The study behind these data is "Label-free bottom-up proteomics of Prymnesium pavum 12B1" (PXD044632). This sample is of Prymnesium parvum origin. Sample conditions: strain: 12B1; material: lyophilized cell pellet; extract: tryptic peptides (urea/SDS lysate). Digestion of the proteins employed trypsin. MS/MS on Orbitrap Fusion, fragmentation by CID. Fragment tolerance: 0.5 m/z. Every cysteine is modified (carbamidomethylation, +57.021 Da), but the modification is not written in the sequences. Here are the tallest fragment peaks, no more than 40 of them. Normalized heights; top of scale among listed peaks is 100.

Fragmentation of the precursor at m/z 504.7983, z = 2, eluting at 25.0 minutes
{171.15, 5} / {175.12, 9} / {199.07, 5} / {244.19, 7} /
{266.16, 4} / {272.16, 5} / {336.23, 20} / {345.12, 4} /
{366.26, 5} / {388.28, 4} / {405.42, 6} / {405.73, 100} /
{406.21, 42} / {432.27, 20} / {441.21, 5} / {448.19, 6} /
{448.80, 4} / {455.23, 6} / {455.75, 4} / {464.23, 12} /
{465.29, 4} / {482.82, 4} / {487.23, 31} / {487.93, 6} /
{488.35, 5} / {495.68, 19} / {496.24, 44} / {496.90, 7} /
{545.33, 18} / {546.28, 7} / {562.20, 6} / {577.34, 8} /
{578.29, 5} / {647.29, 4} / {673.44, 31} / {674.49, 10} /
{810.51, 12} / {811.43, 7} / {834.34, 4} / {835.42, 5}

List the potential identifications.
VVHQISGIR
Confidence: confident, 99%

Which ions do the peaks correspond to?
171.15 [a(2)], 175.12 [y(1)], 199.07 [b(2)], 336.23 [b(3)], 345.12 [y(3)], 405.73 [y(7) 2+], 432.27 [y(4)], 455.23 [y(8) 2+], 464.23 [b(4)], 465.29 [b(4) isotope], 495.68 [precursor-H2O 2+], 545.33 [y(5)], 546.28 [y(5) isotope], 577.34 [b(5)], 647.29 [b(6)-NH3], 673.44 [y(6)], 674.49 [y(6) isotope], 810.51 [y(7)], 811.43 [y(7) isotope], 834.34 [b(8)]

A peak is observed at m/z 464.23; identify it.
For m/z 464.23, the assignment is b(4): the first 4 residues (VVHQ), charge 1+.

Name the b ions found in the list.
b2, b3, b4, b5 and b8.

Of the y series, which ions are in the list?
y1, y3, y4, y5, y6, y7 and y8.